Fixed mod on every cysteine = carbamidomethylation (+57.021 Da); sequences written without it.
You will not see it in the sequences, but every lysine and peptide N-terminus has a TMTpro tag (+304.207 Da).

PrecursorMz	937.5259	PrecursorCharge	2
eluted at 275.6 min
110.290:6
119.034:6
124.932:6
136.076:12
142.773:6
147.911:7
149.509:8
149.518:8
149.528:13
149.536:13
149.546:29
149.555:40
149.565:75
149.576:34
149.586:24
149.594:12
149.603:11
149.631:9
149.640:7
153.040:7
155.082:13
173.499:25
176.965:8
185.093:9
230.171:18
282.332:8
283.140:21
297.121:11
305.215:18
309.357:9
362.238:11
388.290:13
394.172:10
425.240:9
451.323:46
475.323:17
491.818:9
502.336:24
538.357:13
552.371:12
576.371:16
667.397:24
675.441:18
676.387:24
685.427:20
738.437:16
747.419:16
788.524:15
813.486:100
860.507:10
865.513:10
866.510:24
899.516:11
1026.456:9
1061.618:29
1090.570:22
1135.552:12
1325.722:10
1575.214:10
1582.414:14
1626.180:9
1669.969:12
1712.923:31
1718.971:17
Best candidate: ELEALDDVFSK (99%)
Modified residues: only the fixed ones; Organism: Mus musculus; Measured neutral mass: 1873.037 Da; Order not shown by the fragments: E1-E3
Fragment matches: intact tag = 305.215, y1 = 451.323, y2 = 538.357, b3 = 676.387, y3 = 685.427, b4 = 747.419, b5 = 860.507, y5 = 899.516, b7 = 1090.570

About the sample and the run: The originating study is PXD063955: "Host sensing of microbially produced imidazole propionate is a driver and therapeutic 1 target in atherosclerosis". Sample: Mus musculus. The protease here was trypsin. The fragmentation method was HCD, and the measurements were made on Orbitrap Fusion.